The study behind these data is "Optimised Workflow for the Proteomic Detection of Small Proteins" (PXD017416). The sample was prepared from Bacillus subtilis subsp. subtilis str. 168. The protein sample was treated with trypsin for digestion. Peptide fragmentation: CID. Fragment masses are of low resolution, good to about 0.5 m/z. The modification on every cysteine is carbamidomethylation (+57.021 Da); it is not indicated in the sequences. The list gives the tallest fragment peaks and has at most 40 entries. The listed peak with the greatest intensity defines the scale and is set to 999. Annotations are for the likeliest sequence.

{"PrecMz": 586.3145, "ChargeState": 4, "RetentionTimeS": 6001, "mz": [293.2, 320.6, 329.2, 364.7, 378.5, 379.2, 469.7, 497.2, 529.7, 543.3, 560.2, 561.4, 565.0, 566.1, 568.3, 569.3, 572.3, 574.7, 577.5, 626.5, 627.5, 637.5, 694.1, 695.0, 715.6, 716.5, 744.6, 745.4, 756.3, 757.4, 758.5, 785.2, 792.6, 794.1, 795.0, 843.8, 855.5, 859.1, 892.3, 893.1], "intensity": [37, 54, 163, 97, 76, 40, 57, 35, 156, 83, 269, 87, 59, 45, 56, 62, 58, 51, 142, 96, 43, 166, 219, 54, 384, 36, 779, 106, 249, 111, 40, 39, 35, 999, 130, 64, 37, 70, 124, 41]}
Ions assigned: 626.5 (y6), 757.4 (y7), 637.5 (y11^2), 694.1 (y12^2), 744.6 (y13^2), 794.1 (y14^2), 892.3 (y16^2), 560.2 (b4), 329.2 (b5^2), 756.3 (b6), 855.5 (b7), 859.1 (b14^2), 715.6 (y19-18^3), 529.7 (y14^3 or b13^3), 561.4 (b4 13C), 627.5 (y6 13C), 758.5 (y7 13C)
Possible peptides:
#1 (carb)-HHIEPVVTISHYEMPLGLVK: very weak, 35%
#2 anything else: moderate, 65%